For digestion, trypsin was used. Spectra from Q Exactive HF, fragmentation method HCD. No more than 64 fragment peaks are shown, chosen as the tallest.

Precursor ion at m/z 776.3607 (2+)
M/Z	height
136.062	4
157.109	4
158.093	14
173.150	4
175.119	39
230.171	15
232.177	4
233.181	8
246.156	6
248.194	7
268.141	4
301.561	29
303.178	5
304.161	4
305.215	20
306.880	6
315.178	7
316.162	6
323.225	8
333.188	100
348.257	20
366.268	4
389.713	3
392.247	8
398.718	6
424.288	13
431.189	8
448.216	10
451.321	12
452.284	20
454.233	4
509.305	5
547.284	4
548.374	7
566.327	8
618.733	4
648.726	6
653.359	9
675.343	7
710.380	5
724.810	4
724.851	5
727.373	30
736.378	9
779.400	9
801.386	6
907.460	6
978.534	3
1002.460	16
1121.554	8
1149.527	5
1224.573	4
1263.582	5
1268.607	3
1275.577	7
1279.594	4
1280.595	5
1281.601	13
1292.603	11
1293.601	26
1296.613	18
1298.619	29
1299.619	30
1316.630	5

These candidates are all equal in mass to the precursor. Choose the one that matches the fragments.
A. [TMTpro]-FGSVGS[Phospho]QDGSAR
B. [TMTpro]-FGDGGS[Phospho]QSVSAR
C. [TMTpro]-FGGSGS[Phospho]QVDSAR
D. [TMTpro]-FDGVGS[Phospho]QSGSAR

Chosen: C ([TMTpro]-FGGSGS[Phospho]QVDSAR). Per candidate, the matched b and y ions number 5 for A, 5 for B, 11 for C and 4 for D.

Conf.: 0.99
Fragment matches:
157.11	y1-H2O
158.09	y1-NH3
175.12	y1
246.16	y2
305.22	intact tag
315.18	y3-H2O
316.16	y3-NH3
333.19	y3
424.29	a1
431.19	y4-NH3
448.22	y4
452.28	b1
509.31	b2
547.28	y5
566.33	b3
653.36	b4
675.34	y6
710.38	b5
727.37	p-H3PO4++
779.40	b6-H3PO4
801.39	y8-H3PO4
907.46	b7-H3PO4
1002.46	y11-H3PO4
1121.55	b9-H3PO4